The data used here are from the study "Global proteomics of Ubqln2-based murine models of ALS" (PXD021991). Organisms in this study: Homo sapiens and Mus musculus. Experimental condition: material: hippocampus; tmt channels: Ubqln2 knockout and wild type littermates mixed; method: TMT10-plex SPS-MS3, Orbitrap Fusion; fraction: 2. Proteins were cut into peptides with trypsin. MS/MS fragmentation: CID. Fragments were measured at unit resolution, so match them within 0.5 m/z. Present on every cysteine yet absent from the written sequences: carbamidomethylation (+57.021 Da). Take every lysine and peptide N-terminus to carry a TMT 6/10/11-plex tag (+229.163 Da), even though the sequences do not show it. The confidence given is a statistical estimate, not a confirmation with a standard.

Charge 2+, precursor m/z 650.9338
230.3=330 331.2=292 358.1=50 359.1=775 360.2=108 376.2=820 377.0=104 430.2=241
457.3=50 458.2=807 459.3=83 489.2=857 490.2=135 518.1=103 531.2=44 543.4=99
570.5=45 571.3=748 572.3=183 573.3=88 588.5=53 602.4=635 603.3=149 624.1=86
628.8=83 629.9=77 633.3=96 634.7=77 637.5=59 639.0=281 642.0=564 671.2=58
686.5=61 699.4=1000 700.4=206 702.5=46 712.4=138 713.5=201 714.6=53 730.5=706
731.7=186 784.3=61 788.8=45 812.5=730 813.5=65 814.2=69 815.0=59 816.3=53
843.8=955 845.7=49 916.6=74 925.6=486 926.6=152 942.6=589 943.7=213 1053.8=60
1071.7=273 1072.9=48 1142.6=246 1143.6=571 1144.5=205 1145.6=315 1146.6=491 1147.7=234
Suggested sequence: EVIQILK, tentative; EVIQLIK, speculative; EVLQILK, speculative; EVLQLLK, speculative
Annotated peaks (first sequence):
ion	m/z
y1	376.2
y2	489.2
y3	602.4
y4	730.5
y6	942.6
b1	359.1
b2	458.2
b3	571.3
b4	699.4
b5	812.5
b6	925.6
y4-NH3	713.5
a1	331.2
a2	430.2
a3	543.4
precursor-H2O²⁺	642.0
b1 M+1	360.2
b2 M+1	459.3
y2 M+1	490.2
b3 M+1	572.3
y3 M+1	603.3
b4 M+1	700.4
y4-NH3 M+1	714.6
b5 M+1	813.5
b6 M+1	926.6
y6 M+1	943.7